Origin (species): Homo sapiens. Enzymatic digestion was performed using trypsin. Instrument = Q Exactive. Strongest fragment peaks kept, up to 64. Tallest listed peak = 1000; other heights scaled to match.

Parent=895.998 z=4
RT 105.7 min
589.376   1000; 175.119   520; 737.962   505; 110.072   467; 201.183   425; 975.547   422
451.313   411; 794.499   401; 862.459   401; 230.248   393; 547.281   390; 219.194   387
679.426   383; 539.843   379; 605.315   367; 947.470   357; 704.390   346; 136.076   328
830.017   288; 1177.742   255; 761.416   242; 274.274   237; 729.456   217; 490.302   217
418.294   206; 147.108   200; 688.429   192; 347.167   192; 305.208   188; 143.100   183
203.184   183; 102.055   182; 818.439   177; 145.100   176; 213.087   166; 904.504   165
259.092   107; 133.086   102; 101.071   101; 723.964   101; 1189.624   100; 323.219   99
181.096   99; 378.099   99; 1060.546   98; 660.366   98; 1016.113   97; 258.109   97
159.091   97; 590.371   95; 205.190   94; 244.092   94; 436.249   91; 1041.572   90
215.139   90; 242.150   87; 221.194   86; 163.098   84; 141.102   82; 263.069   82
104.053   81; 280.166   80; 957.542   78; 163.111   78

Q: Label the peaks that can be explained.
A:
ion	m/z
y(1) +R	175.12
y(3) +GD	347.17
y(5) +SL	547.28
y(6) +L	660.37
y(7) +T	761.42
y(8) +T	862.46
y(9) +L	975.55
y(11) +DV	1189.62
b(3)²⁺ +(itraq8)-K(itraq8)QN	490.30
b(4)²⁺ +V	539.84
b(5) +V	1177.74
b(5)²⁺	589.38
b(7)²⁺ +PT	688.43
b(8)²⁺ +V	737.96
b(9)²⁺ +L	794.50
b(10)²⁺ +A	830.02
b(14)²⁺	1016.11
y(9)-H2O	957.54
b(7)-H2O²⁺	679.43
b(8)-NH3²⁺	729.46
internal-LT	215.14
internal-ALG	242.15
internal-DM(ox)	263.07
immonium Q	101.07
immonium M	104.05

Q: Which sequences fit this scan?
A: (itraq8)-K(itraq8)QNVVPTVLALGSDVDM(ox)DVLTTLSLGDR (confidence 99%)

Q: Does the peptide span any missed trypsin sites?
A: Missed after K1; count 1.